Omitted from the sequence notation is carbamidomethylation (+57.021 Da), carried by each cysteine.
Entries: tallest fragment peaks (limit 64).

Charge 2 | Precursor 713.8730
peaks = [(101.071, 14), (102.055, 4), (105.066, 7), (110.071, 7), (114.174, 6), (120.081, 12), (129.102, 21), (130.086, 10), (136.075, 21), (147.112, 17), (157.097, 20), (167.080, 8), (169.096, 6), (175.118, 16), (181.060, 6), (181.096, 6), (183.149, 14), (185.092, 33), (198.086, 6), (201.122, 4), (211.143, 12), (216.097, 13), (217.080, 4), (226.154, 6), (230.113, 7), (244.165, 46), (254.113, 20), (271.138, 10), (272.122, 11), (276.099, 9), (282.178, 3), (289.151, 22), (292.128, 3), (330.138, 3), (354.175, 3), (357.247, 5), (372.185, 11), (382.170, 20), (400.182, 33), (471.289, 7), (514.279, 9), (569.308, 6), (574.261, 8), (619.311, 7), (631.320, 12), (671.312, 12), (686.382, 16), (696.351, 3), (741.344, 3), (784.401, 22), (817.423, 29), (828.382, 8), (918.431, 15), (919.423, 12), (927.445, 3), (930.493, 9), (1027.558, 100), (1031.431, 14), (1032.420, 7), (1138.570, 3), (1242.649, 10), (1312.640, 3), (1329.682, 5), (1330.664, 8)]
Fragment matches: y1 147.11, y2 244.17, y3 357.25, y4 471.29, y6 686.38, y7 817.42, y8 930.49, y9 1027.56, y9 2+ 514.28, y11 1242.65, y12 1329.68, b2 185.09, b3 272.12, b4 400.18, b8 828.38, y1-H2O 129.10, y1-NH3 130.09, y2-H2O 226.15, y10-H2O 2+ 569.31, y12-NH3 1312.64, b2-H2O 167.08, b3-H2O 254.11, b4-H2O 382.17, a2 157.10, a4 372.19, internal PI-CO 183.15, internal SQ-H2O 198.09, internal PI 211.14, internal SQ 216.10, internal SQN 330.14, internal PIMSQN 671.31, immonium Q 101.07
Candidate: PSSQPIMSQNLPK, probability 0.99
Modified residues: none
Formula: C61H103N17O20S
Explained intensity: 66%
Backbone bonds with an ion: 12 of 12
Species: Mus musculus
Observed mass: 1425.731 Da
Stretches of unproven order: none

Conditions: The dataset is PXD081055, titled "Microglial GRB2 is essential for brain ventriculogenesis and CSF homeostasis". Species of origin: Mus musculus. Sample conditions: material: whole brain; genotype: wild type (Grb2 fl/fl control). The protease used was trypsin. Precursors were fragmented using HCD; instrument: Q Exactive Plus.